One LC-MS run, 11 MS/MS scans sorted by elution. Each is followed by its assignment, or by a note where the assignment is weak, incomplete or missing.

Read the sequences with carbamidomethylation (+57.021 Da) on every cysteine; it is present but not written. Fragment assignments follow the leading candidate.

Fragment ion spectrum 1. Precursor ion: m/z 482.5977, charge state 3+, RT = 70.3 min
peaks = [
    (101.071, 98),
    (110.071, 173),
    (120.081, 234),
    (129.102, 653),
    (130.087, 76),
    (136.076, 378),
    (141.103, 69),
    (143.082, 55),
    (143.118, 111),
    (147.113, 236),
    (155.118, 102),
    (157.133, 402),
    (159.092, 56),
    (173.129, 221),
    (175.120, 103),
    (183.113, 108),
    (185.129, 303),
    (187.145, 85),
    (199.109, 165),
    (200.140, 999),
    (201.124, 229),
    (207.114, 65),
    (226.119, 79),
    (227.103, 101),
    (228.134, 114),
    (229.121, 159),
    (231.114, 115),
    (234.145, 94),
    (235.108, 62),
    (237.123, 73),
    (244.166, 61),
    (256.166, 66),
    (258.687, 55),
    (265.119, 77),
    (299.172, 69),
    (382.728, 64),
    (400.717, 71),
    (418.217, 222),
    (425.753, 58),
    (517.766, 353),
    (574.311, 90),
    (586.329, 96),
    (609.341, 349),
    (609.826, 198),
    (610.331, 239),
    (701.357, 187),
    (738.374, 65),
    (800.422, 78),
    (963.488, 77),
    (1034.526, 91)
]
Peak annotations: 147.113 y1 | 234.145 y2 | 586.329 y5 | 701.357 y6 | 800.422 y7 | 400.717 y7^2 | 963.488 y8 | 1034.526 y9 | 517.766 y9^2 | 574.311 y10^2 | 609.826 y11^2 | 228.134 b2 | 299.172 b3 | 129.102 y1-H2O | 130.087 y1-NH3 | 200.140 a2 | 157.133 int. IA-CO | 185.129 int. IA | 207.114 int. AY-CO | 235.108 int. AY | 256.166 int. AIA | 110.071 H immonium | 136.076 Y immonium | 610.331 y11^2 isotope
Shortlist:
* NIAIAYVDKSHSK, probability 99%
Molecular formula: C64H104N18O20

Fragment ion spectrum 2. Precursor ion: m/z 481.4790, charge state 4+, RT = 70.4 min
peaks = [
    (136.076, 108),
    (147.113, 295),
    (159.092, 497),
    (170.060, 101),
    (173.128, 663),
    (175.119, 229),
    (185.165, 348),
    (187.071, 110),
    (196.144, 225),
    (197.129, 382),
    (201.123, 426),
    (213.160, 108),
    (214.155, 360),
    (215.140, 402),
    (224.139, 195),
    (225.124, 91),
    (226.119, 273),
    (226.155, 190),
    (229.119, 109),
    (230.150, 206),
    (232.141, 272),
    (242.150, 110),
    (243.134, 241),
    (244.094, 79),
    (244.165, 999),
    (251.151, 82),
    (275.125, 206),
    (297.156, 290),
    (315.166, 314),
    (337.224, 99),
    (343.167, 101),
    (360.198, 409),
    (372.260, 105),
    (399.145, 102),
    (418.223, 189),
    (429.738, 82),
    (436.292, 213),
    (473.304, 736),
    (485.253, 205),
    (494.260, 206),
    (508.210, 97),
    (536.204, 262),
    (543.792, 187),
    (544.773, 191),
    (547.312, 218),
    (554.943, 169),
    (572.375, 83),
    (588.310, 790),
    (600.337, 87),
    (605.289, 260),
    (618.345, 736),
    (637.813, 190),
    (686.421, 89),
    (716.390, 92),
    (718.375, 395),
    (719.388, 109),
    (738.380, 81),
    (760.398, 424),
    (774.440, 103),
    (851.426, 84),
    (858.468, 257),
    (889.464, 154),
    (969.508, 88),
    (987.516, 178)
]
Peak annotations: 175.119 y1 | 232.141 y2 | 360.198 y3 | 588.310 y5 | 544.773 y9^2 | 637.813 y10^2 | 399.145 b3 | 536.204 b4 | 508.210 a4 | 159.092 W immonium
Shortlist:
* TCHHLWEENKDLQGR, probability 99%
Molecular formula: C81H123N27O26S
Likely co-fragmented peptide: QILVEGDNVTKPK (3+, m/z 480.94): 147.113 y1 | 242.150 b2 | 244.165 y2 | 372.260 y3 | 572.375 y5 | 686.421 y6 | 858.468 y8 | 987.516 y9

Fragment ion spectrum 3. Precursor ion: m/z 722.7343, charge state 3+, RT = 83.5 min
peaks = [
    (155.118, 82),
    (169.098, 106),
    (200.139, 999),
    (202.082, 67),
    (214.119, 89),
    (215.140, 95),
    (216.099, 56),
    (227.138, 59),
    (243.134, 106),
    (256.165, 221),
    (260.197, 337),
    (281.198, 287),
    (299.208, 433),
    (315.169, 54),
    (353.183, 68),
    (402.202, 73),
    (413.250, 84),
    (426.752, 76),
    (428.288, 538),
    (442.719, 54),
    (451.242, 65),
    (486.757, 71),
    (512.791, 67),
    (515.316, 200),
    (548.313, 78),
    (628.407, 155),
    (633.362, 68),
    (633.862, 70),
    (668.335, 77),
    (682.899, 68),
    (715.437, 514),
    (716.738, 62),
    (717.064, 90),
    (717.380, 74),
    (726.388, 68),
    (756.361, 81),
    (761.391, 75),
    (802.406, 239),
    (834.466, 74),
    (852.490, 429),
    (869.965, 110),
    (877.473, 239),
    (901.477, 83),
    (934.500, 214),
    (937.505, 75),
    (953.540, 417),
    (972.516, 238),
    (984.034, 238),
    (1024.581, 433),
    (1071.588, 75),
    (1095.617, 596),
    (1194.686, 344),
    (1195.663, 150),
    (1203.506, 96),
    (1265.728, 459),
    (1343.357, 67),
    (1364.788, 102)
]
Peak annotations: 260.197 y2 | 428.288 y4 | 515.316 y5 | 628.407 y6 | 715.437 y7 | 852.490 y8 | 426.752 y8^2 | 953.540 y9 | 1024.581 y10 | 512.791 y10^2 | 1095.617 y11 | 548.313 y11^2 | 1194.686 y12 | 1265.728 y13 | 633.362 y13^2 | 1364.788 y14 | 682.899 y14^2 | 877.473 y18^2 | 934.500 y19^2 | 984.034 y20^2 | 200.139 b2 | 299.208 b3 | 413.250 b4 | 802.406 b8 | 901.477 b9 | 451.242 b9^2 | 972.516 b10 | 486.757 b10^2 | 1071.588 b11 | 726.388 b15^2 | 869.965 b18^2 | 281.198 b3-H2O | 717.380 b15-H2O^2 | 761.391 b16-NH3^2 | 716.738 precursor-H2O^3 | 717.064 precursor-NH3^3 | 169.098 int. PA | 202.082 int. NS | 214.119 int. VN | 216.099 int. SQ | 315.169 int. SQV | 402.202 int. SSQV | 633.862 y13^2 isotope
Shortlist:
* AKVNSSSQVAVAATHSLSPALK, probability 99%
Molecular formula: C93H160N28O31

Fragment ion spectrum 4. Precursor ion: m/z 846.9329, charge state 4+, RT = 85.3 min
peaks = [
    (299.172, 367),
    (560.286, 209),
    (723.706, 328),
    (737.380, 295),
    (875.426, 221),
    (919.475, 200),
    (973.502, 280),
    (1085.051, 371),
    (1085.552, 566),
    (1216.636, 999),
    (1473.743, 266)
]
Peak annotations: 560.286 y9^2 | 1473.743 y12 | 737.380 y12^2 | 1085.051 y18^2 | 723.706 y18^3 | 299.172 b3 | 875.426 b8 | 1216.636 b11 | 1085.552 y18^2 isotope
Shortlist:
* NALPDHVQIVEPQEEVLPKEPHSQHKEEK, probability 60%
* something unlisted, probability 40%

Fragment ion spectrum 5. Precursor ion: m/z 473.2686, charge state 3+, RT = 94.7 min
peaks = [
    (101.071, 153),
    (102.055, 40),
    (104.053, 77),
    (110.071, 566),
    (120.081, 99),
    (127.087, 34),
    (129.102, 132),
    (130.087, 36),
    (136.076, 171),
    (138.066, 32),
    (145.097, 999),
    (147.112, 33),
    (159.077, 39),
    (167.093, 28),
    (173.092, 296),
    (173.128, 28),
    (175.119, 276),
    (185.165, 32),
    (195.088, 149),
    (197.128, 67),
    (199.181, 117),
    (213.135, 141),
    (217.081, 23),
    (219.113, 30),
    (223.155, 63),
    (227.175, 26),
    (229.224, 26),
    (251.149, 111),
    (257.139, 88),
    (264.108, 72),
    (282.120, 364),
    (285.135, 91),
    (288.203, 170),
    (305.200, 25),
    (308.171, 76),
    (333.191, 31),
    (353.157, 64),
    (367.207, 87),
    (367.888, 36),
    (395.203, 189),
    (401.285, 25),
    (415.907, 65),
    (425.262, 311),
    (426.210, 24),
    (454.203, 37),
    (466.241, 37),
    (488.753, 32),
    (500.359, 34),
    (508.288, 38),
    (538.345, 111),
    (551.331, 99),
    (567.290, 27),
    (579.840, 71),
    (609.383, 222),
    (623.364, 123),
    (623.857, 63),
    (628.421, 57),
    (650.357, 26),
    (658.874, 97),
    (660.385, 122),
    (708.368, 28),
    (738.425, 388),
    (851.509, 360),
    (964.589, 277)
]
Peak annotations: 175.119 y1 | 288.203 y2 | 425.262 y3 | 213.135 y3^2 | 538.345 y4 | 609.383 y5 | 738.425 y6 | 851.509 y7 | 964.589 y8 | 551.331 y9^2 | 579.840 y10^2 | 623.364 y11^2 | 415.907 y11^3 | 658.874 y12^2 | 173.092 b2 | 454.203 b5 | 567.290 b6 | 650.357 y12-NH3^2 | 145.097 a2 | 426.210 a5 | 159.077 int. AS | 167.093 int. GH-CO | 195.088 int. GH | 199.181 int. LI-CO | 223.155 int. HL-CO | 227.175 int. LI | 251.149 int. HL | 264.108 int. SGH-H2O | 282.120 int. SGH | 308.171 int. GHL | 353.157 int. ASGH | 395.203 int. SGHL | 102.055 E immonium | 110.071 H immonium
Shortlist:
* TASGHLIEALHLR, probability 99%
Molecular formula: C62H104N20O18

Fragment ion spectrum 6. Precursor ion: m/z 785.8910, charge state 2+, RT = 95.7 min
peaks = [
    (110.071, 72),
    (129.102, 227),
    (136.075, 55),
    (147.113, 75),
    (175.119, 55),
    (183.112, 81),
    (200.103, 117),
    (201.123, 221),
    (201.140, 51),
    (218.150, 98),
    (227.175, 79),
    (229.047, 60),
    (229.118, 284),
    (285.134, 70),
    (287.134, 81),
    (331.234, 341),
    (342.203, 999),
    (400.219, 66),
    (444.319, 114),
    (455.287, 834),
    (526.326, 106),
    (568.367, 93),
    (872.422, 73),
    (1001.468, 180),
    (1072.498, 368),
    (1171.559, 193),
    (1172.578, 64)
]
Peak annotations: 147.113 y1 | 872.422 y7 | 1001.468 y8 | 1072.498 y9 | 1171.559 y10 | 201.123 b2 | 400.219 b4 | 129.102 y1-H2O | 183.112 b2-H2O | 287.134 int. SAQ | 136.075 Y immonium
Shortlist:
* ISAQVAEFYSEAQK, probability 90%
Molecular formula: C70H107N17O24

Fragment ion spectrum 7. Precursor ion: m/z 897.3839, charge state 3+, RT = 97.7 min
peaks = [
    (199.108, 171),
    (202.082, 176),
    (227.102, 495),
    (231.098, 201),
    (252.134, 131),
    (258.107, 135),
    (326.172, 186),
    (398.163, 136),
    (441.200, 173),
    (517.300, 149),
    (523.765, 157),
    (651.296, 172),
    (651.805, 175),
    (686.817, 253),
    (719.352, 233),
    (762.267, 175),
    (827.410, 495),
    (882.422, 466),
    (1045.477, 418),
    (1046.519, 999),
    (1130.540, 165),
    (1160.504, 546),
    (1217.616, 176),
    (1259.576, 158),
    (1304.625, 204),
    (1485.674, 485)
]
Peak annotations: 517.300 y4 | 719.352 y6 | 882.422 y7 | 1045.477 y8 | 1160.504 y9 | 1259.576 y10 | 1485.674 y12 | 258.107 b2 | 762.267 b6 | 326.172 int. PEV
Shortlist:
* QESCQEISNEPEVDYYSDLQEK, probability 90%
Molecular formula: C112H168N28O47S

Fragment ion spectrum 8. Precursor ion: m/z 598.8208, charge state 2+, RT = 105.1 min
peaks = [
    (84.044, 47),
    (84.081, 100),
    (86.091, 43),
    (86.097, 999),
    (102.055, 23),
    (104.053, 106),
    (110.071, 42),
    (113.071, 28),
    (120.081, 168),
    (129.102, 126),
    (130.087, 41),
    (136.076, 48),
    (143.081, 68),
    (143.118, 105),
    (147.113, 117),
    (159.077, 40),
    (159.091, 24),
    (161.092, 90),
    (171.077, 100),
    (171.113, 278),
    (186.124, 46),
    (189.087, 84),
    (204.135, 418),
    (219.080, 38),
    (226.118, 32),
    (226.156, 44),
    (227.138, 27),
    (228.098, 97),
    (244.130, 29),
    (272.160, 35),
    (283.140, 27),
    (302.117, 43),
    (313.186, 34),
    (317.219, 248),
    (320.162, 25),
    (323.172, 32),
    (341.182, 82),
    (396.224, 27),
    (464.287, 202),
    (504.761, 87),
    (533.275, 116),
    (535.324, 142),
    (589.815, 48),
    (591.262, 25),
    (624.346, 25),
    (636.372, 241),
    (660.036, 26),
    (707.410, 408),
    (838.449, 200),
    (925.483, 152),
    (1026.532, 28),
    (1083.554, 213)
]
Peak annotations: 147.113 y1 | 204.135 y2 | 317.219 y3 | 464.287 y4 | 535.324 y5 | 636.372 y6 | 707.410 y7 | 838.449 y8 | 925.483 y9 | 1026.532 y10 | 1083.554 y11 | 171.113 b2 | 272.160 b3 | 129.102 y1-H2O | 130.087 y1-NH3 | 186.124 y2-H2O | 504.761 y10-H2O^2 | 533.275 y11-H2O^2 | 341.182 b4-H2O | 143.118 a2 | 589.815 precursor-H2O^2 | 159.077 int. GT | 161.092 int. TS-CO | 171.077 int. TS-H2O | 189.087 int. TS | 219.080 int. SM | 226.118 int. ATA-H2O | 244.130 int. ATA | 320.162 int. TAF | 84.081 K-NH3 immonium | 86.097 L/I immonium | 104.053 M immonium | 120.081 F immonium
Shortlist:
* LGTSMATAFLGK, probability 99%
Molecular formula: C53H89N13O16S

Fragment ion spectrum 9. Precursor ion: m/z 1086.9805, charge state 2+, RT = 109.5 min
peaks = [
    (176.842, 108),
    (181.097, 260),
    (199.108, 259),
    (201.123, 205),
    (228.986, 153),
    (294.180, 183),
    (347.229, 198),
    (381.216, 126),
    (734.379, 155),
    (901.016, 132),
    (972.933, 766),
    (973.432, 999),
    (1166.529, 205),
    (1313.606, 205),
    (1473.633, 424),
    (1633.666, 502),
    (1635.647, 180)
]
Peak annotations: 347.229 y3 | 734.379 y6 | 1166.529 y10 | 1313.606 y11 | 1473.633 y12 | 1633.666 y13 | 972.933 y16^2 | 201.123 a2 | 181.097 int. PT-H2O | 199.108 int. PT | 973.432 y16^2 isotope
Shortlist:
* DIPTLCCFTSEDSHYSIK, probability 90%
Molecular formula: C93H141N23O33S2

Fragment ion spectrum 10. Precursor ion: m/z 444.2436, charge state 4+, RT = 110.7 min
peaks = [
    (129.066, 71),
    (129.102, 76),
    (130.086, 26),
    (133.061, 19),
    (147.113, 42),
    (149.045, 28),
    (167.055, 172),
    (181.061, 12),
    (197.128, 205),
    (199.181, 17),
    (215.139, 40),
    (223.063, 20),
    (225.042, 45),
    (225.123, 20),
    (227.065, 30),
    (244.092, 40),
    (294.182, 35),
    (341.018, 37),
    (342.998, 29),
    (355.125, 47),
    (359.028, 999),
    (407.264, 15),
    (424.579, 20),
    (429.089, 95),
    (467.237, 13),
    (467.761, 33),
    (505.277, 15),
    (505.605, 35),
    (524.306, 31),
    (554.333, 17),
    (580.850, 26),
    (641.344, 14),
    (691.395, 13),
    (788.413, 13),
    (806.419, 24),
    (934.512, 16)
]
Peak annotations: 147.113 y1 | 294.182 y2 | 407.264 y3 | 554.333 y4 | 691.395 y5 | 806.419 y6 | 934.512 y7 | 467.761 y7^2 | 524.306 y8^2 | 580.850 y9^2 | 129.102 y1-H2O | 130.086 y1-NH3 | 788.413 y6-H2O | 225.123 b2-H2O | 215.139 a2
Shortlist:
* EIQDQLIKDHFLFK, probability 90%
Molecular formula: C83H128N20O23

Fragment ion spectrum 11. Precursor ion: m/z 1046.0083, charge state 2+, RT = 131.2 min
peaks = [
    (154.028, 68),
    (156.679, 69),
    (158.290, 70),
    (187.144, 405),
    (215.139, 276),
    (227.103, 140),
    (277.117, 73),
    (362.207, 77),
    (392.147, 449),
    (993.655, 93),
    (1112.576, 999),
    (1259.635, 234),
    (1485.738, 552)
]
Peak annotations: 1112.576 y10 | 1259.635 y11 | 1485.738 y13 | 215.139 b2 | 362.207 b3 | 187.144 a2 | 227.103 int. PE | 277.117 int. FE | 392.147 int. FED
Shortlist:
* TLFEDPEFPATAASLYYR, probability 90%
Molecular formula: C98H139N21O30

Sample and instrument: The analysed material came from Caenorhabditis elegans. The study asks how C. elegans encodes a learned salt concentration, and seeks neuronal targets of the kinase PKC-1. Neuron-specific proteins were biotinylated by pan-neuronal TurboID and enriched with streptavidin. Total and phosphopeptide profiles were then compared between pkc-1 loss-of-function mutants and worms expressing gain-of-function pkc-1 pan-neuronally, in triplicate. Young adult worms sonicated in PTS buffer; biotinylated proteins enriched on streptavidin agarose; reduced, alkylated, trypsin digested, detergent removed, C18 desalted. The sample: material: whole animals, neuronal proteins labelled by TurboID; genotype: pan-neuronal pkc-1(A160E) gain of function; pan-neuronal TurboID; time: young adult; extract: streptavidin-enriched proteins, total peptides. Digestion of the proteins employed trypsin. For these measurements the instrument was Q Exactive HF and fragmentation was done by HCD.